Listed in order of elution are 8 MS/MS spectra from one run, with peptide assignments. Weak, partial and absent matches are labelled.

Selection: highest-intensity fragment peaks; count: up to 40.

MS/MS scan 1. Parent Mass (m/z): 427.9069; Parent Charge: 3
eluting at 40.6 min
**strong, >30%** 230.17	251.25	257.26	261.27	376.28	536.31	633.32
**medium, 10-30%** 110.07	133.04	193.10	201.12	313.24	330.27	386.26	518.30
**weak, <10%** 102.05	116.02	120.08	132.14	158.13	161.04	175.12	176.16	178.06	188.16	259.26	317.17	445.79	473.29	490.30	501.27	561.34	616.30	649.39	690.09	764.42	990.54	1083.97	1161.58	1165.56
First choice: (tmt)-SGC(cam)VLC(cam)K(tmt), toss-up
Peak identities: 376.28 is y1; 536.31 is y2; 649.39 is y3; 633.32 is b4; 518.30 is y2-H2O; 133.04 is immonium C(cam); 230.17 is whole tag

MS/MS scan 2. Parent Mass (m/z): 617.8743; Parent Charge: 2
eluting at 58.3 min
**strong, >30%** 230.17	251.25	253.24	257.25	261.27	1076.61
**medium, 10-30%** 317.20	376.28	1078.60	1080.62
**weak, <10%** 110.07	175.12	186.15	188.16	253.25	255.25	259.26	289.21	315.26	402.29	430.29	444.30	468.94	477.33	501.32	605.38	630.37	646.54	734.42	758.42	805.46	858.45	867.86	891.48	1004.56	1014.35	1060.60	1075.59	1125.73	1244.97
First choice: (tmt)-SIAEQTK(tmt), very likely
Modifications: a TMT 6/10/11-plex tag on the N-terminus and a TMT 6/10/11-plex tag on K7; Monoisotopic mass: 1233.7334 Da; Mass error: +0.5 ppm; Protein: 3-hydroxybutyrate dehydrogenase (MGAL_10B063042, A0A8B6F8Q8); Organism: Mytilus galloprovincialis
Peak identities: 376.28 is y1; 477.33 is y2; 605.38 is y3; 734.42 is y4; 805.46 is y5; 317.20 is b1; 430.29 is b2; 501.32 is b3; 630.37 is b4; 758.42 is b5; 289.21 is a1; 402.29 is a2; 230.17 is whole tag

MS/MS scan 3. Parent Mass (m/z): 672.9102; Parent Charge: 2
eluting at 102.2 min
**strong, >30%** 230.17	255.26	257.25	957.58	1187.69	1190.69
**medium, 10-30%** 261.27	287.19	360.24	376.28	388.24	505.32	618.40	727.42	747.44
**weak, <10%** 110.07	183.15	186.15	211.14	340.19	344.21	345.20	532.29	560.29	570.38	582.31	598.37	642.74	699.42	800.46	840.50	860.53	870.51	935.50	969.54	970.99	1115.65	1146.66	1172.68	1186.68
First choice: (tmt)-ASPIELEK(tmt), likely
Peak identities: 376.28 is y1; 505.32 is y2; 618.40 is y3; 747.44 is y4; 860.53 is y5; 957.58 is y6; 388.24 is b2; 598.37 is b4; 727.42 is b5; 840.50 is b6; 969.54 is b7; 360.24 is a2; 570.38 is a4; 699.42 is a5; 340.19 is PIE internal; 582.31 is PIELE internal; 230.17 is whole tag

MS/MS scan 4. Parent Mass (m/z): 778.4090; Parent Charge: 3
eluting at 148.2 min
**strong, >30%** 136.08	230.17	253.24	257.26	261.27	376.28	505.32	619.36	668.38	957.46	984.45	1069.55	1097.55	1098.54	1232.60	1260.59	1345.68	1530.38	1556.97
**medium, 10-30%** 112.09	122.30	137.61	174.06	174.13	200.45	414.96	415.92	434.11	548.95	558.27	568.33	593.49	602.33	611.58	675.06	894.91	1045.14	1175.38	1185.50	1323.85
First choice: (ac)-MDIRPNQSIYINNLNEK(tmt), near certain
Modifications: acetylation on the N-terminus and a TMT 6/10/11-plex tag on K17; Monoisotopic mass: 2332.2048 Da; Mass error: +0.1 ppm; Protein: U1 small nuclear ribonucleoprotein A (MGAL_10B086319, A0A8B6CJM7); Organism: Mytilus galloprovincialis
Peak identities: 376.28 is y1; 505.32 is y2; 619.36 is y3; 174.06 is b1; 558.27 is b4; 984.45 is b8; 1097.55 is b9; 1260.59 is b10; 602.33 is y3-NH3; 1069.55 is a9; 1232.60 is a10; 112.09 is immonium R-NH3; 136.08 is immonium Y; 230.17 is whole tag

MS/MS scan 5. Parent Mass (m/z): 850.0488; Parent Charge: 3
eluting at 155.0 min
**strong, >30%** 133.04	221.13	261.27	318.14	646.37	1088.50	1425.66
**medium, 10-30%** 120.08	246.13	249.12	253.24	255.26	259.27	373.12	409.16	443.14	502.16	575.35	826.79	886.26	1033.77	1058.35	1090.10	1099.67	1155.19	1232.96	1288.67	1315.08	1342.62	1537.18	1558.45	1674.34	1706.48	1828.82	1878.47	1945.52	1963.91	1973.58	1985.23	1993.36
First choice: no peptide assigned

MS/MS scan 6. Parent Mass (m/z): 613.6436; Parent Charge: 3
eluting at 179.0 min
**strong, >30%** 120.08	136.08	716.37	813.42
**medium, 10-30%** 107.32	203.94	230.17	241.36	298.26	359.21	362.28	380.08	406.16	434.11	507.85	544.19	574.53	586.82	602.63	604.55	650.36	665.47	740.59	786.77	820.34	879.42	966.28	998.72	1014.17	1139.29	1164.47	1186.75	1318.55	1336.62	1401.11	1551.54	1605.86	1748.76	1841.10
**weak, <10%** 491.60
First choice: (tmt)-ELEDYFYYAQIR, very likely
Modifications: a TMT 6/10/11-plex tag on the N-terminus; Monoisotopic mass: 1837.9090 Da; Mass error: +0.0 ppm; Protein: Cilia- and flagella-associated protein 251 (MGAL_10B054401, A0A8B6G5Z8); Organism: Mytilus galloprovincialis
Peak identities: 650.36 is y5; 813.42 is y6; 359.21 is b1; 716.37 is b4; 879.42 is b5; 120.08 is immonium F; 136.08 is immonium Y; 230.17 is whole tag

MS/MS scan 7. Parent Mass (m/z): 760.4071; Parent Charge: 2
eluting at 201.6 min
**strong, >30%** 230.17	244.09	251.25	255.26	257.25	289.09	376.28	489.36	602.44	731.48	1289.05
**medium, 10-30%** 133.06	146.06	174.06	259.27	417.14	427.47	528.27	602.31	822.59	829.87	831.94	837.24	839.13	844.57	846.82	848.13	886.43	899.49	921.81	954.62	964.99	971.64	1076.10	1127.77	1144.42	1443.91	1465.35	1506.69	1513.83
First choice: (ac)-MDQMQLELLK(tmt), near certain
Modifications: acetylation on the N-terminus and a TMT 6/10/11-plex tag on K10; Monoisotopic mass: 1518.7989 Da; Mass error: +0.5 ppm; Protein: Suppressor of tumorigenicity protein 13 (MGAL_10B089954, A0A8B6DGK3); Organism: Mytilus galloprovincialis
Peak identities: 376.28 is y1; 489.36 is y2; 602.44 is y3; 731.48 is y4; 844.57 is y5; 174.06 is b1; 289.09 is b2; 417.14 is b3; 954.62 is y6-H2O; 146.06 is a1; 230.17 is whole tag

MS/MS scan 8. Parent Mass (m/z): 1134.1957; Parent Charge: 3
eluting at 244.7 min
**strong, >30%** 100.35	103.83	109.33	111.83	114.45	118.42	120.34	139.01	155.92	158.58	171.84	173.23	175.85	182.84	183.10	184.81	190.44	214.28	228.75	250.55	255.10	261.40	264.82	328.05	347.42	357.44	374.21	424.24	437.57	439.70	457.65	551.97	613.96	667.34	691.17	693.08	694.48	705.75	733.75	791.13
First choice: not identified

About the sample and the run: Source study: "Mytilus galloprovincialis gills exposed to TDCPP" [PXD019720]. Taxonomy: Mytilus galloprovincialis. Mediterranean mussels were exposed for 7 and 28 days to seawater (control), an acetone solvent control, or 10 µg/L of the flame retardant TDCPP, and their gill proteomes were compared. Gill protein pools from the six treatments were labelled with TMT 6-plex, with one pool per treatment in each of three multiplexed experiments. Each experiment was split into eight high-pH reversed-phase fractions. Recorded for this sample: run type: fraction series; material: gills; mixed conditions: control, solvent control (acetone) and TDCPP 10 µg/L at 7 and 28 days; extract: high pH reversed-phase peptide fraction; fraction: fraction 4. Digestion was done with trypsin. Analysis was carried out on LTQ Orbitrap Elite.